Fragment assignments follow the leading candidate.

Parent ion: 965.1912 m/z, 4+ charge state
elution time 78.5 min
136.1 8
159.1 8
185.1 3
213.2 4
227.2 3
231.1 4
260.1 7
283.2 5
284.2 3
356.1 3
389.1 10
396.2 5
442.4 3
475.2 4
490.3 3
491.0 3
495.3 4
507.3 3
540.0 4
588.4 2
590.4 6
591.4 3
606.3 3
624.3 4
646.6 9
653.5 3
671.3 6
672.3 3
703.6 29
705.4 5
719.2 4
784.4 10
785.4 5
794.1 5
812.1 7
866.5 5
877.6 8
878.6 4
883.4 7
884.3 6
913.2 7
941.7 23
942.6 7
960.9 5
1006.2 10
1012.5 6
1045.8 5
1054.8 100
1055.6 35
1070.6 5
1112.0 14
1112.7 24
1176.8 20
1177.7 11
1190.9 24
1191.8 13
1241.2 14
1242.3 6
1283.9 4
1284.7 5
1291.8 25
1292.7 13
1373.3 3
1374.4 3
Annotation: y5 at 590.4, y6 at 705.4, y15^2 at 812.1, y16^2 at 877.6, y17^2 at 913.2, y18^2 at 941.7, y19^2 at 1006.2, y20^2 at 1054.8, y20^3 at 703.6, y21^2 at 1112.0, y22^2 at 1176.8, y23^2 at 1241.2, y24^2 at 1291.8, y25^2 at 1373.3, b2 at 260.1, b3 at 389.1, b6 at 671.3, b7 at 784.4, b8 at 883.4, b9 at 1012.5, b8-NH3 at 866.5, Y immonium at 136.1, y5 isotope at 591.4, b6 isotope at 672.3, b7 isotope at 785.4
Candidates, best first:
  MQEPGQIVETYTEEDPEGAMSVVSVETTDDGTTRR | firm
Chemical formula: C158H253N43O65S2; Calculated monoisotopic mass: 3856.7255 Da; Precursor error: +2.6 ppm; Explained intensity: 57%; Bonds covered: 19 of 34; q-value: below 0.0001; Order taken from the database: M1-Q2, P4-Q6, S21-D29, G31-R35

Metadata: The origin of the sample is Mus musculus. Digestion enzyme: trypsin. Instrument and fragmentation method: Orbitrap Fusion, HCD. Expect fragment mass errors of up to 0.5 m/z.